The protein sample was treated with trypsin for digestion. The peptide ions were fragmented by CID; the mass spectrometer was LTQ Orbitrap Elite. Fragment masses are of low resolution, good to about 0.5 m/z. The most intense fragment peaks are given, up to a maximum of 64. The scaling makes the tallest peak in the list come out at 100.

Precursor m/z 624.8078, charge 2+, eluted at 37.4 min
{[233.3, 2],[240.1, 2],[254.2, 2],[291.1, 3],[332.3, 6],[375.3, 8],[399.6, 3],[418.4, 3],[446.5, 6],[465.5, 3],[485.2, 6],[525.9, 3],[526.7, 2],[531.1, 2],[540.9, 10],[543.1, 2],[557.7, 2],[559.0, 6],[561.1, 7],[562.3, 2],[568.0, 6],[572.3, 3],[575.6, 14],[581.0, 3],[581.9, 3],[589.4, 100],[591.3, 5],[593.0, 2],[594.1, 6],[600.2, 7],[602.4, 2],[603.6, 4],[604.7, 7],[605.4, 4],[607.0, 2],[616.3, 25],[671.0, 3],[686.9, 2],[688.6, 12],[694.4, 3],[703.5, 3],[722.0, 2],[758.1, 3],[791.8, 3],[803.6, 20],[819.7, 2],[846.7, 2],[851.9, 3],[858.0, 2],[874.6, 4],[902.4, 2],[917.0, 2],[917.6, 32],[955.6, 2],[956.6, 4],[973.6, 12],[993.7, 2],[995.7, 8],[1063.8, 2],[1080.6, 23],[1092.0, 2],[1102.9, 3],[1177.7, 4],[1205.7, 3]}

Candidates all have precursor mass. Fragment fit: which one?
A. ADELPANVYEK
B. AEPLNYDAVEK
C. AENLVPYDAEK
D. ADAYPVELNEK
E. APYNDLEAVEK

Select E (APYNDLEAVEK). Matches among the b and y ions: 5 for A, 10 for B, 6 for C, 4 for D and 15 for E.

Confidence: 0.99
Ions assigned: b3 (332.3); y3 (375.3); a4 (418.4); y9(2+) (540.9); y5 (575.6); y10(2+) (589.4); y6 (688.6); y7 (803.6); b8 (874.6); y8 (917.6); b9-H2O (955.6); b9-NH3 (956.6); b9 (973.6); y9 (1080.6); y10 (1177.7)